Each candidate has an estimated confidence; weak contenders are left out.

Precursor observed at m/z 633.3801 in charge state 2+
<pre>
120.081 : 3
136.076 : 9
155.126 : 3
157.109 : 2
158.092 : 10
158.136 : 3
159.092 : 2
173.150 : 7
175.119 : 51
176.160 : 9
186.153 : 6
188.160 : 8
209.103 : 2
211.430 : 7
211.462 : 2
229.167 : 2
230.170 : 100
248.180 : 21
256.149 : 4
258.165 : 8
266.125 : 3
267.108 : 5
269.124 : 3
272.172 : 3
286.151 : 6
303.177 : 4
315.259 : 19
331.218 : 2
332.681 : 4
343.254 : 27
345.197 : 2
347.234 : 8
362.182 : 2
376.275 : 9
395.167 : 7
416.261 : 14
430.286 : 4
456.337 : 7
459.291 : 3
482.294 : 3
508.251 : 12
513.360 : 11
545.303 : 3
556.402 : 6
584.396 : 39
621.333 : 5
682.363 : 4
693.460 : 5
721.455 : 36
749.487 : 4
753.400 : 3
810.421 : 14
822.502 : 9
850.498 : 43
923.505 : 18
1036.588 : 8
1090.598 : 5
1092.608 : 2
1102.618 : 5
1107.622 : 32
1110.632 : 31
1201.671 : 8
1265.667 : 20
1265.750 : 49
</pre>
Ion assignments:
  230.170 whole tag
  175.119 y1
  1265.750 precursor
  850.498 b6
  584.396 b4
  721.455 b5
  343.254 b1
  315.259 a1
  923.505 y8
  810.421 y7
  416.261 y3
  508.251 internal HEIQ
  513.360 b3
  158.092 y1-NH3
  822.502 a6
  456.337 b2
  395.167 internal GAHE
  286.151 y2-NH3
  556.402 a4
  267.108 internal HE
  693.460 a5
  303.177 y2
  682.363 y5
  332.681 y5-H2O++
  545.303 y4
  482.294 b7++
  266.125 internal GAH
  753.400 y6
  209.103 internal AH
  157.109 y1-H2O
Candidate: [TMT6plex]-LLGAHEIQR, 99%
Precursor mass error: +0.1 ppm
Bonds covered: 8 of 8
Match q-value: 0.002
Order taken from the database: none

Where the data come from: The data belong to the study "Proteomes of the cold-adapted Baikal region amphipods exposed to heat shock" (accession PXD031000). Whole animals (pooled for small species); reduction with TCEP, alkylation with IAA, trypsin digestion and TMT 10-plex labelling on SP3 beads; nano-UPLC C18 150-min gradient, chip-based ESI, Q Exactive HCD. Experimental condition: organism: Eulimnogammarus cyaneus; material: whole body; mixed conditions: heat shock (24.6 °C, 24 h), control 6 °C before and after exposition, pooled reference. Cleaved with trypsin. The measurements were made on Q Exactive. Fragments with a clear isotope pattern were recalculated as singly charged ions.